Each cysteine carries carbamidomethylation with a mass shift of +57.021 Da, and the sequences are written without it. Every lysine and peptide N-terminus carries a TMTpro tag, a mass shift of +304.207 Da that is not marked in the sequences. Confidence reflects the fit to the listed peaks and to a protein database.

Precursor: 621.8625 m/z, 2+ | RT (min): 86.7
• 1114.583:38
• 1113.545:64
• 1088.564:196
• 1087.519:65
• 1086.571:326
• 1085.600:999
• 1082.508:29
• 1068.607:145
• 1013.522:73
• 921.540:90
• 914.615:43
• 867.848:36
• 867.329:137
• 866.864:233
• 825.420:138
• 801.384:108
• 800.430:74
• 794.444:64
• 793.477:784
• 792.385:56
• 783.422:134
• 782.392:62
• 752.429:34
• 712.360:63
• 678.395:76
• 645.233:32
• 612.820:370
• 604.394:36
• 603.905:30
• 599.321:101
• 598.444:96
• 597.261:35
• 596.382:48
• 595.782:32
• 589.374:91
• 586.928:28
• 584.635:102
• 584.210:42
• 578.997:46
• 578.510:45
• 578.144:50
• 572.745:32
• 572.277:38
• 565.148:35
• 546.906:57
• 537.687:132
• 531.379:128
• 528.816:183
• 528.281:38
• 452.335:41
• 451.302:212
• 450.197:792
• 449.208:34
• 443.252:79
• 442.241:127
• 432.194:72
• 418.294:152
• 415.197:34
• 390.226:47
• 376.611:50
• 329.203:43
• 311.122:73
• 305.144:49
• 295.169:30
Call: LLFDQFR - 0.99
PTMs: only the fixed ones; Monoisotopic mass: 1241.7093 Da; Precursor error: +0.9 ppm; Matched intensity: 19%; Cleavages seen: 5 of 6; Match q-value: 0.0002; Protein's organism: Streptomyces formicae; Observed mass: 1241.710 Da
What each peak is:
• 1114.583:38 unknown
• 1113.545:64 unknown
• 1088.564:196 unknown
• 1087.519:65 unknown
• 1086.571:326 unknown
• 1085.600:999 unknown
• 1082.508:29 unknown
• 1068.607:145 b6
• 1013.522:73 unknown
• 921.540:90 b5
• 914.615:43 unknown
• 867.848:36 unknown
• 867.329:137 unknown
• 866.864:233 unknown
• 825.420:138 y6
• 801.384:108 unknown
• 800.430:74 unknown
• 794.444:64 unknown
• 793.477:784 b4
• 792.385:56 unknown
• 783.422:134 unknown
• 782.392:62 unknown
• 752.429:34 unknown
• 712.360:63 y5
• 678.395:76 unknown
• 645.233:32 unknown
• 612.820:370 unknown
• 604.394:36 unknown
• 603.905:30 unknown
• 599.321:101 unknown
• 598.444:96 unknown
• 597.261:35 unknown
• 596.382:48 unknown
• 595.782:32 unknown
• 589.374:91 unknown
• 586.928:28 unknown
• 584.635:102 unknown
• 584.210:42 unknown
• 578.997:46 unknown
• 578.510:45 unknown
• 578.144:50 unknown
• 572.745:32 unknown
• 572.277:38 unknown
• 565.148:35 unknown
• 546.906:57 unknown
• 537.687:132 unknown
• 531.379:128 b2
• 528.816:183 unknown
• 528.281:38 unknown
• 452.335:41 unknown
• 451.302:212 unknown
• 450.197:792 unknown
• 449.208:34 unknown
• 443.252:79 unknown
• 442.241:127 unknown
• 432.194:72 unknown
• 418.294:152 b1
• 415.197:34 unknown
• 390.226:47 unknown
• 376.611:50 unknown
• 329.203:43 unknown
• 311.122:73 unknown
• 305.144:49 unknown
• 295.169:30 unknown

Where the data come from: Source species: Streptomyces formicae. Recorded for this sample: material: whole-cell biomass; medium: SFM agar; time: 5 days growth. The proteins had been digested by trypsin. For these measurements the instrument was Orbitrap Eclipse and fragmentation was done by CID.